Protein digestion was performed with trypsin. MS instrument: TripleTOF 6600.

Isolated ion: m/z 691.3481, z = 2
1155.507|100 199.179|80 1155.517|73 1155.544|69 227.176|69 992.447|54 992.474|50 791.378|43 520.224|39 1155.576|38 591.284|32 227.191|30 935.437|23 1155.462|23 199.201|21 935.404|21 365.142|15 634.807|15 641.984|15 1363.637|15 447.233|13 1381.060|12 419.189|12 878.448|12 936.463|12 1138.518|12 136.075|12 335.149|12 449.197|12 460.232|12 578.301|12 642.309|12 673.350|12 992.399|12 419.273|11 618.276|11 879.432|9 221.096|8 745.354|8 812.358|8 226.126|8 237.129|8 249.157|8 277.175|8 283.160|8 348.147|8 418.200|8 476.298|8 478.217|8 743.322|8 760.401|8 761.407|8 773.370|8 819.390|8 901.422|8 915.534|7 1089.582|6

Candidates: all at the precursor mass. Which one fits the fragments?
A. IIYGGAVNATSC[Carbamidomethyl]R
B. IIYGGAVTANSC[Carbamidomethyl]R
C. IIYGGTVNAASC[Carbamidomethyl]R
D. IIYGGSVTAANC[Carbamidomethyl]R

The answer is D. The counts of b and y ions that match are 6 for A, 6 for B, 6 for C and 9 for D.

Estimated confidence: secure, 99%
Fragment matches: 199.179 = a2; 1155.517 = y11; 227.176 = b2; 992.447 = y10; 791.378 = y7; 520.224 = y4; 935.437 = y9; 634.807 = y12^2; 136.075 = imm(Y); 335.149 = y2; 449.197 = y3; 773.370 = y7-18